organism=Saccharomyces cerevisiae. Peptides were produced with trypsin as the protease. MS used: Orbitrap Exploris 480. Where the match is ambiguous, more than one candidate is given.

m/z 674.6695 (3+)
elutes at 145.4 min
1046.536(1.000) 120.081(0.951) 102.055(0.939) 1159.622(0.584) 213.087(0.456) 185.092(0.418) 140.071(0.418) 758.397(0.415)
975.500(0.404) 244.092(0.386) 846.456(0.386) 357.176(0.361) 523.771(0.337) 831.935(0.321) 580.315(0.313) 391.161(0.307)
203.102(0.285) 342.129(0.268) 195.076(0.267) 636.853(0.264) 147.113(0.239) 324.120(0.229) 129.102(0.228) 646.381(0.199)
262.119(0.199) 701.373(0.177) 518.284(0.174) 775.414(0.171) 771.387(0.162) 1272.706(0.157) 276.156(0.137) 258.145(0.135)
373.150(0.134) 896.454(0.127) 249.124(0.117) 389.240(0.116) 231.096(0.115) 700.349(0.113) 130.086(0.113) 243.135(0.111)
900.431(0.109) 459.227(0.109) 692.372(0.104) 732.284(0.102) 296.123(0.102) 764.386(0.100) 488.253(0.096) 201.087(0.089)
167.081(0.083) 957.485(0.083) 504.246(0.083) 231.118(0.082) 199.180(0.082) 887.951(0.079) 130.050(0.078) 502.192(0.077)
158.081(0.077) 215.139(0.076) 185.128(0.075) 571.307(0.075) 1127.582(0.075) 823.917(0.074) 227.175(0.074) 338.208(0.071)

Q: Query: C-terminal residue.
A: K, lysine.

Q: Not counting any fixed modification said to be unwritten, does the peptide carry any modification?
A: None.

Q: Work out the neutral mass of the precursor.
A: It is 2020.987 Da, since (m/z − 1.00728) × 3 gives that value.

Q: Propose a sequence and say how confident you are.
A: ETEFNELLAEAEKELEK [0.99]

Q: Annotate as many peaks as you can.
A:
1046.536 y9
120.081 imm. F
102.055 a1
1159.622 y10
213.087 b2-H2O
758.397 y13++
975.500 y8
244.092 int NE
846.456 y7
357.176 int NEL
523.771 y9++
831.935 y14++
580.315 y10++
391.161 int EFN
203.102 a2
342.129 b3-H2O
636.853 y11++
147.113 y1
129.102 y1-H2O
646.381 y5
262.119 int FN
701.373 y12++
518.284 y4
775.414 y6
1272.706 y11
276.156 y2
258.145 y2-H2O
373.150 int EFN-H2O
896.454 y15++
389.240 y3
231.096 b2
130.086 y1-NH3
243.135 int EL
692.372 y12-H2O++
732.284 b6-H2O
488.253 y8++
201.087 int AE
957.485 y8-H2O
504.246 int FNEL
199.180 int LL-CO
887.951 y15-NH3++
215.139 int EL-CO
185.128 int LA
571.307 y10-H2O++
227.175 int LL

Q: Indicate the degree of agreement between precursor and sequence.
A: The deviation from the calculated m/z of 674.6686 is +1.3 ppm.